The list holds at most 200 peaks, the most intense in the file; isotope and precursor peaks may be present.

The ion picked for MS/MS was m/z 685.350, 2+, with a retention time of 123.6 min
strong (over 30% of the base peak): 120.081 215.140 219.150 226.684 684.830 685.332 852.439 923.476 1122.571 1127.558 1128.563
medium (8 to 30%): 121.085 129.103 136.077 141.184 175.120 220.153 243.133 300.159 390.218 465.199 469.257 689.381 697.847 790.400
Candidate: IEGFAYLWSGAR
Est. probability: 0.99
Modified residues: none | Explained intensity: 53% | Bonds covered: 7 of 11 | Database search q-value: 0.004 | Source protein: Heterogeneous nuclear ribonucleoprotein U-like protein 1 (HNRNPUL1, Q9BUJ2) | Species: Homo sapiens | Neutral mass: 1368.685 Da
Peak assignments: 175.120 is y1, 390.218 is y4, 689.381 is y6, 852.439 is y7, 923.476 is y8, 1127.558 is y10, 243.133 is b2, 300.159 is b3, 215.140 is a2, 120.081 is immonium F, 136.077 is immonium Y, 121.085 is immonium F M+1, 1128.563 is y10 M+1

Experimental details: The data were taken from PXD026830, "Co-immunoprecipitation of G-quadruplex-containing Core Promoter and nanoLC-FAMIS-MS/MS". Derived from Homo sapiens. Proteins were cut into peptides with trypsin. Instrument and fragmentation method: Orbitrap Exploris 480, HCD.